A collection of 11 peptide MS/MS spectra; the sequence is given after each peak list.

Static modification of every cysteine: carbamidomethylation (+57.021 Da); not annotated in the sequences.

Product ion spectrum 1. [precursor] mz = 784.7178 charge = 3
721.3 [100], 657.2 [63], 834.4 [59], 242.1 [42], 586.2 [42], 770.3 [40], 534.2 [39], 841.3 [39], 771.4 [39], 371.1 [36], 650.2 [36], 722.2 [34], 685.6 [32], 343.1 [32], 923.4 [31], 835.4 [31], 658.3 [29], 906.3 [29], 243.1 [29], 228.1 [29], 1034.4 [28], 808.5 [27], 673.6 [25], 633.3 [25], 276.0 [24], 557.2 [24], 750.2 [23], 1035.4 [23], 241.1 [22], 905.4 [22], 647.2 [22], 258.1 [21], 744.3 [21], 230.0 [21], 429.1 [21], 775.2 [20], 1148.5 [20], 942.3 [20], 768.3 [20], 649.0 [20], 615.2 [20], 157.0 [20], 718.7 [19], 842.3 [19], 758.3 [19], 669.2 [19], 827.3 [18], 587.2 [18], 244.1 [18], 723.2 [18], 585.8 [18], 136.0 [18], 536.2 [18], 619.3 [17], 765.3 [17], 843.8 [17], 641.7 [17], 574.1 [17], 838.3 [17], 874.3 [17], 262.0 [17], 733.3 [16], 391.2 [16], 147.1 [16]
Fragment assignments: 147.1 y1, 276.0 y2, 536.2 y4, 650.2 y5, 721.3 y6, 834.4 y7, 905.4 y8, 1034.4 y9, 1148.5 y20++, 242.1 b3, 371.1 b4, 534.2 b5, 647.2 b6, 874.3 b8, 258.1 y2-H2O, 633.3 y5-NH3, 744.3 b7-NH3, 343.1 a4, 733.3 a7, 136.0 imm Y, 722.2 y6 iso1, 835.4 y7 iso1, 1035.4 y9 iso1
Possible sequences:
- GALEYLNLDNSQEAIANM[Oxidation]LEK: 0.99

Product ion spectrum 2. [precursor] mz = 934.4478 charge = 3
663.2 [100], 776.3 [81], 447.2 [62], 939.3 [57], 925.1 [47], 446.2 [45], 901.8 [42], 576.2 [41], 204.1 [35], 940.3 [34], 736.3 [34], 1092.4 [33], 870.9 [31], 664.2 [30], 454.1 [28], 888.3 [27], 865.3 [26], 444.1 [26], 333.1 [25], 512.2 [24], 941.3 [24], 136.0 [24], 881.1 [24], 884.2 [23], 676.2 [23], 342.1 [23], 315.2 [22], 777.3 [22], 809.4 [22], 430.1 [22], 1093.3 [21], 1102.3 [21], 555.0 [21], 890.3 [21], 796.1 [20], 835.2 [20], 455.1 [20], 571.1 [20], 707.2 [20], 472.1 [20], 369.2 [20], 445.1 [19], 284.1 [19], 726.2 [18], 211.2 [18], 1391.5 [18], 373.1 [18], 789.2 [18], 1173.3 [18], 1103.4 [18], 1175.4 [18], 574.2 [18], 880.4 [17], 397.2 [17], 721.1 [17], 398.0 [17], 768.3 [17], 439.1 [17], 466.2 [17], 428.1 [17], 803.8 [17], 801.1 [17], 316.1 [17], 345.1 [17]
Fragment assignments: 204.1 y2, 333.1 y3, 447.2 y4, 576.2 y5, 663.2 y6, 776.3 y7, 939.3 y8, 1102.3 y9, 1173.3 y10, 881.1 y16++, 315.2 y3-H2O, 430.1 y4-NH3, 397.2 b4-H2O, 809.4 b8-H2O, 136.0 imm Y, 664.2 y6 iso1, 777.3 y7 iso1, 940.3 y8 iso1, 1103.4 y9 iso1
Possible sequences:
- LDSVEGLLLTAGNQGCAYYLSENEGK: 0.90

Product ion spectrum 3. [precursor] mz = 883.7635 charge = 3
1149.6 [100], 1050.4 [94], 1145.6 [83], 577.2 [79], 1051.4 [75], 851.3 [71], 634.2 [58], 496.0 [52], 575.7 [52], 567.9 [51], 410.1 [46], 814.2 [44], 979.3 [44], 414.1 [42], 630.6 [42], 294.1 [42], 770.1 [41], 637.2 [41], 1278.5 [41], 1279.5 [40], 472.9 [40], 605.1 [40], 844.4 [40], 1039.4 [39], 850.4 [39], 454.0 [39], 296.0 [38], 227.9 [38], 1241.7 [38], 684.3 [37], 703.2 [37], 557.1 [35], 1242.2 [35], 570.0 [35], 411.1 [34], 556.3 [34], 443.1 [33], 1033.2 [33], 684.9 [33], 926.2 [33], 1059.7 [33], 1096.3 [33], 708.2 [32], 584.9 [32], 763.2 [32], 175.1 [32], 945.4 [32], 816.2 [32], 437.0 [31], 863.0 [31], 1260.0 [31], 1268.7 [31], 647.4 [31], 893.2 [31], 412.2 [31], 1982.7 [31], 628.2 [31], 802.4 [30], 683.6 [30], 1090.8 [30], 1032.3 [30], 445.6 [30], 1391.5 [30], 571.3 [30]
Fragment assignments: 175.1 y1, 577.2 y5, 634.2 y6, 763.2 y7, 850.4 y8, 979.3 y9, 1050.4 y10, 1278.5 y12, 1391.5 y13, 227.9 b2, 703.2 b7, 816.2 b8, 1032.3 b10, 1145.6 b11, 1051.4 y10 iso1, 1279.5 y12 iso1
Possible sequences:
- NLGDSDTLSELLIDIAESEGISSDR: 0.99

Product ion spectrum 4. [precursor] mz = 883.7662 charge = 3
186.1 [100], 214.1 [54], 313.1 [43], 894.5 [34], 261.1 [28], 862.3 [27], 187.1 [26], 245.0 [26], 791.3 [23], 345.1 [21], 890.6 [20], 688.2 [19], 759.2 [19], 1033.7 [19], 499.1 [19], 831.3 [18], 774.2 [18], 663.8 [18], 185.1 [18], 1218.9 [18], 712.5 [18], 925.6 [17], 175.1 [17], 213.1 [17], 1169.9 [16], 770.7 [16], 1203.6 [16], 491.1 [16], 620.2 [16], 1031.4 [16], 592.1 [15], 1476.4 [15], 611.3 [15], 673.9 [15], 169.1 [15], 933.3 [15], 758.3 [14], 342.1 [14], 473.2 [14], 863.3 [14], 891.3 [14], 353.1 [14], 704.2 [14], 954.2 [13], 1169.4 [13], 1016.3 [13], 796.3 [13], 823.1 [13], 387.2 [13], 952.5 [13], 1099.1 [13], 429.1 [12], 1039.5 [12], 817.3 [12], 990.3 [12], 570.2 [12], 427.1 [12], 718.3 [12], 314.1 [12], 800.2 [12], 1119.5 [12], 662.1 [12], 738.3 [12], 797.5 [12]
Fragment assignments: 261.1 y2, 491.1 y4, 620.2 y5, 862.3 y7, 933.3 y15++, 990.3 y16++, 1169.4 y19++, 1218.9 y20++, 214.1 b2, 313.1 b3, 894.5 b15++, 473.2 y4-H2O, 186.1 a2, 863.3 y7 iso1
Possible sequences:
- NVVLMLDEFDRLDNINQETENK: 0.90

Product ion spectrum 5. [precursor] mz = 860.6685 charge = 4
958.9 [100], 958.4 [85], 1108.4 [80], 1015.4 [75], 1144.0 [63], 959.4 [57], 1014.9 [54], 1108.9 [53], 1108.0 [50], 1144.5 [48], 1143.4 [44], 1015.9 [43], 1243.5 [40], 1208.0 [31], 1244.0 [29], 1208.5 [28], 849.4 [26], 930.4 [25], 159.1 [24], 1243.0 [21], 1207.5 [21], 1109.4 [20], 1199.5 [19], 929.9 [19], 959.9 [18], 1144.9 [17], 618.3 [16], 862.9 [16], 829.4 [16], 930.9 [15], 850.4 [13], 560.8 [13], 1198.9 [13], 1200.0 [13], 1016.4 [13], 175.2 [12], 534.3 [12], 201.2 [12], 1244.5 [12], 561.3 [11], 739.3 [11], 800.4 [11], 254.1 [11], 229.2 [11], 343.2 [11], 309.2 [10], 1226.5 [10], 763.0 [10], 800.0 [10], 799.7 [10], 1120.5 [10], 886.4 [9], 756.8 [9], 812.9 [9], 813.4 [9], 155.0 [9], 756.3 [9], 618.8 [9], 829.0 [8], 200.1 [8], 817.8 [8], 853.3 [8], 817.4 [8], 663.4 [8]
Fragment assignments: 175.2 y1, 534.3 y4, 663.4 y5, 849.4 y7, 1120.5 y9, 560.8 y9++, 618.3 y10++, 756.3 y12++, 812.9 y13++, 930.4 y15++, 958.9 y16++, 1015.4 y17++, 1108.4 y18++, 739.3 y18+++, 1144.0 y19++, 1208.0 y20++, 1243.5 y21++, 254.1 b3, 1208.5 b13-NH3, 763.0 b15++ or y19+++, 159.1 imm W, 850.4 y7 iso1
Possible sequences:
- VGPMNNGDGLAQAWLGHPIFEDRDGEELFVR: 0.99

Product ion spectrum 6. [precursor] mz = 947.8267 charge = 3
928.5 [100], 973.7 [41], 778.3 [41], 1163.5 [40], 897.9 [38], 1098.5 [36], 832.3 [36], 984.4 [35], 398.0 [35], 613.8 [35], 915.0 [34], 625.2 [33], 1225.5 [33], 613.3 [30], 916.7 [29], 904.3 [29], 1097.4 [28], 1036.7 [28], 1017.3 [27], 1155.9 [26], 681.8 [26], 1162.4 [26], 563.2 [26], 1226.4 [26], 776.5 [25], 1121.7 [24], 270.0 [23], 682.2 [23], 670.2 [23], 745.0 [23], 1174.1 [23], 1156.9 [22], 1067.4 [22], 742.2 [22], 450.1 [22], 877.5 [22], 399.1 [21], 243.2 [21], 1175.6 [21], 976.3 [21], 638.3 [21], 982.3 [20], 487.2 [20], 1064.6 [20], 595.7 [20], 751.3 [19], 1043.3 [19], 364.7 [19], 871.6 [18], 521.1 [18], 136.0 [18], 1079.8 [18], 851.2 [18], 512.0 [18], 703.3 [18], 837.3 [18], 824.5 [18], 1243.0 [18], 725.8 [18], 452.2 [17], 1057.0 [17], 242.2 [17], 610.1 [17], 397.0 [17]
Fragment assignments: 832.3 y7, 1162.4 y10, 243.2 b4++, 613.3 b5, 984.4 b8, 1097.4 b9, 1225.5 b10, 613.8 b10++, 487.2 y4-NH3, 837.3 b7-H2O, 1226.4 b10 iso1
Possible sequences:
- RSQLQNQELQIELVESNSQLQQTK: 0.90

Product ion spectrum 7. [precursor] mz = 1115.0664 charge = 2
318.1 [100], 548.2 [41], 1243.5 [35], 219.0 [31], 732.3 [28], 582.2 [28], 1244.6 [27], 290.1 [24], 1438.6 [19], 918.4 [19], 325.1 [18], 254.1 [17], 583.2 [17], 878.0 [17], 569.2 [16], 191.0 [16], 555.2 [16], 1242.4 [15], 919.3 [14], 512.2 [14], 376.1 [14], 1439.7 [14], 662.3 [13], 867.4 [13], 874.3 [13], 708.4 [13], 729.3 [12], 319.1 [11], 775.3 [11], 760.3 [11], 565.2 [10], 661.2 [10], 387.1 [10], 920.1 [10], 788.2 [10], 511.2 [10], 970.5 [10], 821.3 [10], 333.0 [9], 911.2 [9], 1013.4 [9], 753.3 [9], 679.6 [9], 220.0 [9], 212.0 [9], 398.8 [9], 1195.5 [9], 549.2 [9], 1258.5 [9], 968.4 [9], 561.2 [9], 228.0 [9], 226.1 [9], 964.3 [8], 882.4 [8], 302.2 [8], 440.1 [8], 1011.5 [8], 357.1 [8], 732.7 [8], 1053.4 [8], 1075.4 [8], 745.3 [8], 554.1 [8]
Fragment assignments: 376.1 y4, 548.2 y6, 661.2 y7, 732.3 y8, 918.4 y9, 1242.4 y12, 1438.6 y14, 219.0 b2, 318.1 b3, 662.3 b7, 1013.4 y10-H2O, 191.0 a2, 290.1 a3, 549.2 y6 iso1, 1439.7 y14 iso1
Possible sequences:
- M[Oxidation]AVLSSGEPVPNLWAIGDATGK: 0.90

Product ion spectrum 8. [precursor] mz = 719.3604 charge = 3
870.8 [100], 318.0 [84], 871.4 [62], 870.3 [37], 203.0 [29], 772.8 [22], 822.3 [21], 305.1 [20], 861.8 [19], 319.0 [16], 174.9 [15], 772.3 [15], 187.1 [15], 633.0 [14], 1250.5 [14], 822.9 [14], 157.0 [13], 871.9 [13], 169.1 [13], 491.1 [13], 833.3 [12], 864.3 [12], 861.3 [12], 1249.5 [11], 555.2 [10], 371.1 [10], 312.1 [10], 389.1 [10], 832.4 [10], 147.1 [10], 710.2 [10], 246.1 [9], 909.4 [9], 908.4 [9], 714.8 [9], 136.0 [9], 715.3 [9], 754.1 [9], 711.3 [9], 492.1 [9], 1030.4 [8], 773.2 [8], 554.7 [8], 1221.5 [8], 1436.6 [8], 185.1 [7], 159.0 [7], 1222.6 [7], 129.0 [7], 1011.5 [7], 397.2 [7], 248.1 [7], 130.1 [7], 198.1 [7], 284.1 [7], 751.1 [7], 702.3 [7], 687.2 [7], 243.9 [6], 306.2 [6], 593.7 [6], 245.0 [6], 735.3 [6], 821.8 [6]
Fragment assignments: 147.1 y1, 248.1 y2, 305.1 y3, 491.1 y4, 246.1 y4++, 735.3 y6, 832.4 y7, 1030.4 y9, 593.7 y10++, 714.8 y12++, 772.8 y13++, 822.3 y14++, 870.8 y15++, 203.0 b2, 318.0 b3, 833.3 b15++, 129.0 y1-H2O, 185.1 b2-H2O, 710.2 b7-H2O, 554.7 b10-H2O++, 702.3 b13-H2O++, 751.1 b14-H2O++, 174.9 a2, 389.1 a4, 159.0 imm W
Possible sequences:
- SDDVPVDIERPTPPFWGTK: 0.99

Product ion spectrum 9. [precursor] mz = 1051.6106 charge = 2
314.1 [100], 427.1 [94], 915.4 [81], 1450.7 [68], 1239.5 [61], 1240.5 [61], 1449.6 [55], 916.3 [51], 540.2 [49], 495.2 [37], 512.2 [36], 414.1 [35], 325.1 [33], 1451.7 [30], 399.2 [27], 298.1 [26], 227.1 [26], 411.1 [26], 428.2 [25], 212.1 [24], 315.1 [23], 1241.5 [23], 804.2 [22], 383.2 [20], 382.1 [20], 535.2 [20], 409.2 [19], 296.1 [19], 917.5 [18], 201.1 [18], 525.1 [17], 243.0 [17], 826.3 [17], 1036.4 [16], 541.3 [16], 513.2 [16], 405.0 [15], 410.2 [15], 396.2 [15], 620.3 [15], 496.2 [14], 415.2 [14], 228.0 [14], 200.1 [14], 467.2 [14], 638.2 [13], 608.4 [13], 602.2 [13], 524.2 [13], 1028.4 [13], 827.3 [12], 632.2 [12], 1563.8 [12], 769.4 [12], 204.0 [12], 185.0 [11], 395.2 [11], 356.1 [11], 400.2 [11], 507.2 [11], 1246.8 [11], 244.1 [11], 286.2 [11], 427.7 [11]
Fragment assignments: 204.0 y2, 414.1 y4, 602.2 y6, 915.4 y9, 1028.4 y10, 1239.5 y12, 620.3 y12++, 1449.6 y14, 243.0 b2, 314.1 b3, 427.1 b4, 540.2 b5, 396.2 y4-H2O, 296.1 b3-H2O, 409.2 b4-H2O, 286.2 a3, 399.2 a4, 512.2 a5, 541.3 b5 iso1, 916.3 y9 iso1
Possible sequences:
- IEALLLPLPNLPSESTPIGK: 0.99

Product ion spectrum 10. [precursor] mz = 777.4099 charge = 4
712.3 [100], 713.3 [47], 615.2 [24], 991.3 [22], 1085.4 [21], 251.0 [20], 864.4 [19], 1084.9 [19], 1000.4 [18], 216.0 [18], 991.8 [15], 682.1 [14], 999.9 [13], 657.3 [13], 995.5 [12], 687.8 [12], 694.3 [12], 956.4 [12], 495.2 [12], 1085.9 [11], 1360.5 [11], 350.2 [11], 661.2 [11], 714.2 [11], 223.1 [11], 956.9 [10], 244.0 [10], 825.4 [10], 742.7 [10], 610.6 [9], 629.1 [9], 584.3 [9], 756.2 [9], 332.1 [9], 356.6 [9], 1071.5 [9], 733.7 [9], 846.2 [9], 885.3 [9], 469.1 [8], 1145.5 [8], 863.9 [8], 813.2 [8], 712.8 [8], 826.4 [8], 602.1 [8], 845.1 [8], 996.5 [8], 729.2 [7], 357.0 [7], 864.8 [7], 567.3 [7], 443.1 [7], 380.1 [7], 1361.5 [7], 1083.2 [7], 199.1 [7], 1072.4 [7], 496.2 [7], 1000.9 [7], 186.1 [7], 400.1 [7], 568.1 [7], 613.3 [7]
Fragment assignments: 615.2 y6, 712.3 y7, 356.6 y7++, 825.4 y8, 995.5 y10, 251.0 b2, 350.2 b3, 1071.5 b10, 742.7 b13++, 863.9 b15++, 956.9 b17++, 1000.4 b18++, 1085.4 b20++, 443.1 y4-H2O, 694.3 y7-H2O, 332.1 b3-H2O, 223.1 a2, 584.3 a5, 996.5 y10 iso1, 1072.4 b10 iso1
Possible sequences:
- HLVFDLSGSDLHYLEGQSIGIIPPGKDAK: 0.90

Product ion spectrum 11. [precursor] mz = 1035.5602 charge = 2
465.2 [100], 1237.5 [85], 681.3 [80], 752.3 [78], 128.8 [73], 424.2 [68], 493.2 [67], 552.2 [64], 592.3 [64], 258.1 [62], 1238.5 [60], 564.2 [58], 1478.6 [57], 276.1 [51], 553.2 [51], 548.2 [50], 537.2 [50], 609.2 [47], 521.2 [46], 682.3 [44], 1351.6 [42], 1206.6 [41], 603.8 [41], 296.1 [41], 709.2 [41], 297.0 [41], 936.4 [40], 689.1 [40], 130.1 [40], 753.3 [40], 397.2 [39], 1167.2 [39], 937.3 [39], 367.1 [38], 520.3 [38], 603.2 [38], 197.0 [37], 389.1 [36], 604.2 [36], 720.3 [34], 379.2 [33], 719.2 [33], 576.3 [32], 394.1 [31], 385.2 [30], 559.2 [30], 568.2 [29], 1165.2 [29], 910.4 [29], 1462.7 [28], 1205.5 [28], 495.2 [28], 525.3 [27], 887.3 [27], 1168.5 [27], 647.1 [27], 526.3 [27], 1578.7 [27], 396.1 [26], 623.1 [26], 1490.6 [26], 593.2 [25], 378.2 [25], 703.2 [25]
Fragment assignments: 276.1 y2, 389.1 y3, 552.2 y4, 681.3 y5, 752.3 y6, 936.4 y8, 1237.5 y11, 1478.6 y13, 394.1 b4, 493.2 b5, 592.3 b6, 720.3 b7, 568.2 b11++, 1205.5 b12, 703.2 b7-NH3, 465.2 a5, 564.2 a6, 887.3 y16++ or b9-NH3, 593.2 b6 iso1, 682.3 y5 iso1, 753.3 y6 iso1, 1238.5 y11 iso1
Possible sequences:
- [Gln->pyro-Glu]-QGKPVVQLATEAIAEYLEK: 0.99

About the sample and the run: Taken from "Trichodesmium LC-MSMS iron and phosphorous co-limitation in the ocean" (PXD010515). Source species: Trichodesmium erythraeum IMS101. Proteins extracted, embedded in polyacrylamide tube gel, reduced, alkylated, trypsin digested, peptides extracted; label-free LC-MS/MS on Orbitrap Fusion. Conditions of this sample: strain: IMS101. Cleaved with trypsin. Analysis was carried out on Orbitrap Fusion. Fragments were measured at unit resolution, so match them within 0.5 m/z.